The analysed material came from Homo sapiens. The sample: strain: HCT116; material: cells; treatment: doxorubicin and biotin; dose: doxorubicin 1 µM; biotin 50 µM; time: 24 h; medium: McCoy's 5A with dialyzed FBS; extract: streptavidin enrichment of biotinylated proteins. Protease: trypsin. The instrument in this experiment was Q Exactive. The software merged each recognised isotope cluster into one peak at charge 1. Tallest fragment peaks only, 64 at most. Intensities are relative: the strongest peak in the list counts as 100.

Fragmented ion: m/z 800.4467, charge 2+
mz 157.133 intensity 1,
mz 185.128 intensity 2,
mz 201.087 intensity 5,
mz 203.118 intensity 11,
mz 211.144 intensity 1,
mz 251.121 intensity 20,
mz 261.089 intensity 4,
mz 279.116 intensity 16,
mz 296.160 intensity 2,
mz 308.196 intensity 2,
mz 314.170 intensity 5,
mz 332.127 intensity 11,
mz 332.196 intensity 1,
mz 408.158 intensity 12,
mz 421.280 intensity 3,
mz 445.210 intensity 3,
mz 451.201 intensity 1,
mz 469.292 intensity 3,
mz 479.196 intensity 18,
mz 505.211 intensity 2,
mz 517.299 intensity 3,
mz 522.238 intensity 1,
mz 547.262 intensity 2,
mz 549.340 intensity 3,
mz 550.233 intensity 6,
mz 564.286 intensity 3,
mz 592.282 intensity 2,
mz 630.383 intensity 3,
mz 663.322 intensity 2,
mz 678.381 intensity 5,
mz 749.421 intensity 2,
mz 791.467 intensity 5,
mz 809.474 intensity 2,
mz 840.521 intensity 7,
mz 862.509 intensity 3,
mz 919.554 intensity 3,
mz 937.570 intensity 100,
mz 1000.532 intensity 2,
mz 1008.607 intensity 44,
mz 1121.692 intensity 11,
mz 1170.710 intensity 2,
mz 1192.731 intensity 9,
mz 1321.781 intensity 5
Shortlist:
* FMEAIAPPLLQELK (0.99)
Modifications: none
Formula: C75H122N16O20S
Intensity explained: 89%
Backbone bonds with an ion: 8 of 13
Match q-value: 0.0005
Source protein: Fatty acid synthase (FASN, P49327)
Neutral mass: 1598.879 Da
Termini: one end was not made by the enzyme
What each peak is:
mz 157.133 intensity 1 (int. AI-CO),
mz 185.128 intensity 2 (int. AI),
mz 201.087 intensity 5 (int. EA),
mz 203.118 intensity 11 (?),
mz 211.144 intensity 1 (int. PL),
mz 251.121 intensity 20 (a2),
mz 261.089 intensity 4 (int. ME),
mz 279.116 intensity 16 (b2),
mz 296.160 intensity 2 (int. EAI-H2O),
mz 308.196 intensity 2 (int. PPL),
mz 314.170 intensity 5 (int. EAI),
mz 332.127 intensity 11 (int. MEA),
mz 332.196 intensity 1 (?),
mz 408.158 intensity 12 (b3),
mz 421.280 intensity 3 (int. PPLL),
mz 445.210 intensity 3 (int. MEAI),
mz 451.201 intensity 1 (a4),
mz 469.292 intensity 3 (y8²⁺),
mz 479.196 intensity 18 (b4),
mz 505.211 intensity 2 (?),
mz 517.299 intensity 3 (y4),
mz 522.238 intensity 1 (?),
mz 547.262 intensity 2 (?),
mz 549.340 intensity 3 (int. PPLLQ),
mz 550.233 intensity 6 (?),
mz 564.286 intensity 3 (a5),
mz 592.282 intensity 2 (b5),
mz 630.383 intensity 3 (y5),
mz 663.322 intensity 2 (b6),
mz 678.381 intensity 5 (int. PPLLQE),
mz 749.421 intensity 2 (?),
mz 791.467 intensity 5 (?),
mz 809.474 intensity 2 (?),
mz 840.521 intensity 7 (y7),
mz 862.509 intensity 3 (?),
mz 919.554 intensity 3 (y8-H2O),
mz 937.570 intensity 100 (y8),
mz 1000.532 intensity 2 (?),
mz 1008.607 intensity 44 (y9),
mz 1121.692 intensity 11 (y10),
mz 1170.710 intensity 2 (?),
mz 1192.731 intensity 9 (y11),
mz 1321.781 intensity 5 (y12)